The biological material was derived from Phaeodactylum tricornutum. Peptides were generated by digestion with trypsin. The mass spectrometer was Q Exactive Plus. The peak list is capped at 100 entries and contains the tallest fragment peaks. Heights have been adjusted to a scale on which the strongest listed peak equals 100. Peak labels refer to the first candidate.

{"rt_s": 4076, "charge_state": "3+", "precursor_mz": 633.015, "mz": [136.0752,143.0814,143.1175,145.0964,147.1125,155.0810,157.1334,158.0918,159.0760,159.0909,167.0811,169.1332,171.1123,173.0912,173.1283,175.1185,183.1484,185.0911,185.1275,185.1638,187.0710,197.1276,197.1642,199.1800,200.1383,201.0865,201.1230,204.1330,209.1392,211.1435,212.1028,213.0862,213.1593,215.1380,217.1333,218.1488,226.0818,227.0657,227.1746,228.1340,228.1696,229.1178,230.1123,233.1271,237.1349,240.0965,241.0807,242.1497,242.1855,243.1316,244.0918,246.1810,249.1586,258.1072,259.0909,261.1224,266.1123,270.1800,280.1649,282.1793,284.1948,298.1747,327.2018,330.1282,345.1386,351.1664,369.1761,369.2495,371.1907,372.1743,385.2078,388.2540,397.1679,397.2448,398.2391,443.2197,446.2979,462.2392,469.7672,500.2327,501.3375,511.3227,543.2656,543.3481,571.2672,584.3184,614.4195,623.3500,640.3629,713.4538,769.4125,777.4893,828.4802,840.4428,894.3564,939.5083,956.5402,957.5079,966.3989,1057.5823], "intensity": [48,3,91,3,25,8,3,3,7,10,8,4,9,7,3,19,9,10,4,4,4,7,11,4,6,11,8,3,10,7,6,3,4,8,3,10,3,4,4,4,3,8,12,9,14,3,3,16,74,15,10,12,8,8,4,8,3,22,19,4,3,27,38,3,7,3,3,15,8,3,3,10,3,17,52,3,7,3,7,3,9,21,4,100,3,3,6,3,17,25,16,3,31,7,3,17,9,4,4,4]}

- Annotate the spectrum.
  147.1125 y1 +K
246.1810 y2 +V
446.2979 y4 +SL
543.3481 y5 +P
713.4538 y7 +GI
828.4802 y8 +D
956.5402 y9 +Q
1057.5823 y10 +T
171.1123 b1 +(+57.02)-L
270.1800 b2 +V
327.2018 b3 +G
398.2391 b4 +A
511.3227 b5 +L
640.3629 b6 +E
769.4125 b7 +E
840.4428 b8 +A
228.1696 y2-18
215.1380 y4-17(2+)
939.5083 y9-17
469.7672 y9-18(2+)
143.1175 a1
242.1855 a2
145.0964 int(AT-28)
155.0810 int(AT-18)
157.1334 int(AL-28)
167.0811 int(PS-18)
173.0912 int(AT)
173.1283 int(SL-28)
183.1484 int(IP-28)
185.0911 int(PS)
185.1275 int(AL)
185.1638 int(LV-28)
201.0865 int(EA)
201.1230 int(SL)
211.1435 int(IP)
212.1028 int(TQ-18)
213.1593 int(LV)
228.1340 int(VGA)
230.1123 int(TQ)
241.0807 int(EE-18)
242.1497 int(GAL)
243.1316 int(LE)
244.0918 int(QD)
259.0909 int(EE)
280.1649 int(IPS-18)
298.1747 int(IPS)
330.1282 int(EEA)
345.1386 int(TQD)
371.1907 int(GALE)
372.1743 int(LEE)
397.2448 int(PSLV)

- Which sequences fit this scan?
  1) (+57.02)-LVGALEEATQDGIPSLVK	90%

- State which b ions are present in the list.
  b1, b2, b3, b4, b5, b6, b7 and b8.

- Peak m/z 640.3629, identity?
  That peak, m/z 640.3629, is b6: the first 6 residues (LVGALE), charge 1+.

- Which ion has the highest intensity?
  The peak at m/z 543.3481 belongs to y5, i.e. the last 5 residues (PSLVK), charge 1+.